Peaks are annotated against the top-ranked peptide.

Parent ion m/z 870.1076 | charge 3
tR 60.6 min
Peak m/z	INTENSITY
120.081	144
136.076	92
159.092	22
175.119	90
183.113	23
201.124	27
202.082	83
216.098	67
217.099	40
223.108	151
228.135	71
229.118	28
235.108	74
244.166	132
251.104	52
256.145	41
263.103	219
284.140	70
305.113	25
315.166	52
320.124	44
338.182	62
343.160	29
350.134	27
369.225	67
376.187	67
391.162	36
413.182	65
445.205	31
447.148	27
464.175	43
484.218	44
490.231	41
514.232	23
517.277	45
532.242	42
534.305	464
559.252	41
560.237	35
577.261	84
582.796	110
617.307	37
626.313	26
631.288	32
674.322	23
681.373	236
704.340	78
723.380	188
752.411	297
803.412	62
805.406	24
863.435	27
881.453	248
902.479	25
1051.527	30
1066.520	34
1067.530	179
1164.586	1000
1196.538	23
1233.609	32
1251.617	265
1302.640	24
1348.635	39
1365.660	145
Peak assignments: 723.38 = y6, 223.11 = a2, 136.08 = immonium Y, 175.12 = y1, 369.23 = y3, 251.10 = b2, 320.12 = b3-H2O, 490.23 = b5-H2O, 391.16 = b4-H2O, 1066.52 = y9, 1302.64 = y11
Interpretation: SYSAVDVLQTLEHVDLDPQEPPR (prob. 0.90)
Elemental formula: C114H178N30O40; Calculated monoisotopic mass: 2607.2817 Da; Share of listed intensity explained: 14%; Backbone bonds with an ion: 6 of 22; Protein: Malonyl-CoA-acyl carrier protein transacylase, mitochondrial (MCAT, Q8IVS2); Location: 368-390; Taxon: Homo sapiens; Observed mass: 2607.301 Da

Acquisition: Sampled organism(s): Homo sapiens. Conditions of this sample: strain: HEK293T; material: cells; treatment: bait: NME4. Digest: trypsin. Spectra from Q Exactive HF, fragmentation method HCD.